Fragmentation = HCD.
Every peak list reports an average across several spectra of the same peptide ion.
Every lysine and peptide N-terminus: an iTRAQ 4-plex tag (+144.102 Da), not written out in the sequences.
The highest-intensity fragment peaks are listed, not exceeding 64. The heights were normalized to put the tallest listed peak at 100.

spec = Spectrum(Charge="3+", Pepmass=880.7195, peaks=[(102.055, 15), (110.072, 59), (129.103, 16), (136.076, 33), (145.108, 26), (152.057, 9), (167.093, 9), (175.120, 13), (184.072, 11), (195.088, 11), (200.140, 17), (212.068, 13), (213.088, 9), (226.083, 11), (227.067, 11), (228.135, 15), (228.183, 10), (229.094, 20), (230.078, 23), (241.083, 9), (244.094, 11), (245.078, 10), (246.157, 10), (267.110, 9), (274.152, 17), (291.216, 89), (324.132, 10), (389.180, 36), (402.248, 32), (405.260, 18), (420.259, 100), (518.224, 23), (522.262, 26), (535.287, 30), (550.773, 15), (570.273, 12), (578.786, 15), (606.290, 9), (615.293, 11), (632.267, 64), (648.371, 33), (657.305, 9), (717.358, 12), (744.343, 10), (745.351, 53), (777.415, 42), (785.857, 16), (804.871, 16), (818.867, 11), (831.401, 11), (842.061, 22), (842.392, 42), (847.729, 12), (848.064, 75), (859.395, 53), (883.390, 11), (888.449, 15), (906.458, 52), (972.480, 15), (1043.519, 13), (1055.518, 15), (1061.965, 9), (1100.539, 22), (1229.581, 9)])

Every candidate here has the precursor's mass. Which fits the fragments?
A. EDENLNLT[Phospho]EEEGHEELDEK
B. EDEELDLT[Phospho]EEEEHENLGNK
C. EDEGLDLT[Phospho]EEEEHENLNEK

EDENLNLT[Phospho]EEEGHEELDEK, option A. Ion matches (b and y): 21 for A, 7 for B and 7 for C.

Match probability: 0.99
Fragment annotation: 291.22 (y1); 420.26 (y2); 535.29 (y3); 648.37 (y4); 777.42 (y5); 906.46 (y6); 1043.52 (y7); 522.26 (y7(2+)); 1100.54 (y8); 550.77 (y8(2+)); 1229.58 (y9); 615.29 (y9(2+)); 744.34 (y11(2+)); 1061.97 (y16(2+)); 274.15 (b1); 389.18 (b2); 518.22 (b3); 632.27 (b4); 745.35 (b5); 859.40 (b6); 972.48 (b7); 402.25 (y2-H2O); 888.45 (y6-H2O); 606.29 (y9-H2O(2+)); 785.86 (y12-H3PO4(2+)); 1055.52 (b8-H3PO4); 818.87 (b13-H3PO4(2+)); 883.39 (b14-H3PO4(2+)); 246.16 (a1); 717.36 (a5); 831.40 (a6); 848.06 (precursor-H3PO4(3+)); 167.09 (GH-CO internal); 195.09 (GH internal); 200.14 (NL-CO internal); 226.08 (EN-H2O internal); 227.07 (DE-H2O internal); 228.14 (NL internal); 244.09 (EN internal); 245.08 (DE internal); 267.11 (HE internal); 324.13 (EGH internal); 102.06 (imm. E); 110.07 (imm. H); 145.11 (tag ion)